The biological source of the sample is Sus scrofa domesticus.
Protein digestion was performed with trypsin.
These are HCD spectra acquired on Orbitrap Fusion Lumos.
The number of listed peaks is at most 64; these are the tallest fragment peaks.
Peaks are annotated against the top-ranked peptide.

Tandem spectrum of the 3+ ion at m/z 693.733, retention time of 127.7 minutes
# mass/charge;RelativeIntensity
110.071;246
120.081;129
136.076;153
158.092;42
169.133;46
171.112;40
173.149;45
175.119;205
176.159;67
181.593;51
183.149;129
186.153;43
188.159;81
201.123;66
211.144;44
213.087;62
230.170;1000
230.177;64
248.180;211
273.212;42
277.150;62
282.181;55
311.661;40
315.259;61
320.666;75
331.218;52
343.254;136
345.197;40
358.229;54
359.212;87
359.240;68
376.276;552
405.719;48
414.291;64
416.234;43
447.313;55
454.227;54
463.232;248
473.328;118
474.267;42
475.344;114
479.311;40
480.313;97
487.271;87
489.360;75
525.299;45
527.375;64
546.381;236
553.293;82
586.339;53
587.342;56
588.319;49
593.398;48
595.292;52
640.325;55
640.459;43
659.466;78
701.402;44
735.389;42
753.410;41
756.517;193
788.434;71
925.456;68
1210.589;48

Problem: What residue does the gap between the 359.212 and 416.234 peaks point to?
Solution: For a gap of 57.022, the match is glycine (G), with residue mass 57.021.

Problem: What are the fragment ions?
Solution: y1 +K[+229.1629] = 376.276, y2 +V = 475.344, y3 +A = 546.381, y4 +I = 659.466, y5 +P = 756.517, b1 +[+229.1629]-E = 359.212, b2 +G = 416.234, b3 +H = 553.293, b3²⁺ = 277.150, b4 +S = 640.325, b4²⁺ = 320.666, b5 +L = 753.410, b6²⁺ +G = 405.719, b7 +D = 925.456, b7²⁺ = 463.232, b10 +LDG = 1210.589, b4-H2O²⁺ = 311.661, b7-H2O²⁺ = 454.227, a1 = 331.218, a3 = 525.299, int. PIA = 282.181, immonium H = 110.071, whole tag = 230.170

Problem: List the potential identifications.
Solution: [+229.1629]-EGHSLGDLDGIPIAVK[+229.1629] (0.99)

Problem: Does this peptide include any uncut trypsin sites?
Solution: Zero.

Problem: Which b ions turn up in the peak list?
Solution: b1, b2, b3, b4, b5, b6, b7 and b10.

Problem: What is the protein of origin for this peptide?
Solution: Glutamyl-tRNA(Gln) amidotransferase subunit A, mitochondrial (QRSL1, A0A8D1XWY6), residues 61 to 76.

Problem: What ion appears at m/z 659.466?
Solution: The peak at m/z 659.466 belongs to y4, i.e. the last 4 residues (IAVK), charge 1+.